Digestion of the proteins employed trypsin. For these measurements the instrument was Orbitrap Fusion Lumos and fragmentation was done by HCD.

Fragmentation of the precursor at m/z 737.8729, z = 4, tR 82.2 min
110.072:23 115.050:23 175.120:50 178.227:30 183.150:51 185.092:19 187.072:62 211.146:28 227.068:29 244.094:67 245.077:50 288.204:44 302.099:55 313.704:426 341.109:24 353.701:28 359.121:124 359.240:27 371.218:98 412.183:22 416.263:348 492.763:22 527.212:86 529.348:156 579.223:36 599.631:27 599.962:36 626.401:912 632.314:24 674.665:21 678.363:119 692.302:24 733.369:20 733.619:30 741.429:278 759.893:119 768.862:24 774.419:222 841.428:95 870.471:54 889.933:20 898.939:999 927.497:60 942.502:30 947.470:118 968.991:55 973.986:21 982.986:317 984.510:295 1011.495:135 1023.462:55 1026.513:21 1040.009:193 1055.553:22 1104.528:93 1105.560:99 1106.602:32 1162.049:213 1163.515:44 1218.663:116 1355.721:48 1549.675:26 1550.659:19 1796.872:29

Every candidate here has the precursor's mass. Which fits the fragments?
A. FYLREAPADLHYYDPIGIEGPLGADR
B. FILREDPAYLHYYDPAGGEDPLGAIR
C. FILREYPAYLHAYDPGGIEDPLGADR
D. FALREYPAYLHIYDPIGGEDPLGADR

B; FILREDPAYLHYYDPAGGEDPLGAIR. Matched ions (b and y): 7 for A, 31 for B, 1 for C and 1 for D.

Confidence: 99%
Peak identities: 110.072 = immonium H, 115.050 = internal-GG, 175.120 = y1, 183.150 = internal-PL-CO, 187.072 = internal-GE, 211.146 = internal-PL, 227.068 = internal-ED-H2O, 244.094 = internal-GGE, 245.077 = internal-ED, 288.204 = y2, 302.099 = internal-GED, 313.704 = y6++, 359.121 = internal-GGED, 359.240 = y3, 371.218 = y7++, 412.183 = internal-PAGGE, 416.263 = y4, 492.763 = y10++, 527.212 = internal-PAGGED, 529.348 = y5, 579.223 = internal-HYYD, 599.631 = b14+++, 599.962 = b14+++ isotope, 626.401 = y6, 674.665 = b17+++, 678.363 = b11++, 733.369 = parent-H2O++++, 733.619 = parent-NH3++++, 741.429 = y7, 759.893 = b12++, 774.419 = b6, 841.428 = b13++, 870.471 = y8, 889.933 = b14-H2O++, 898.939 = b14++, 927.497 = y9, 942.502 = b8, 947.470 = b15++, 973.986 = b16-H2O++, 982.986 = b16++, 984.510 = y10, 1011.495 = b17++, 1040.009 = b18++, 1055.553 = y11, 1104.528 = b19++, 1162.049 = b20++, 1218.663 = b10, 1355.721 = b11, 1796.872 = b14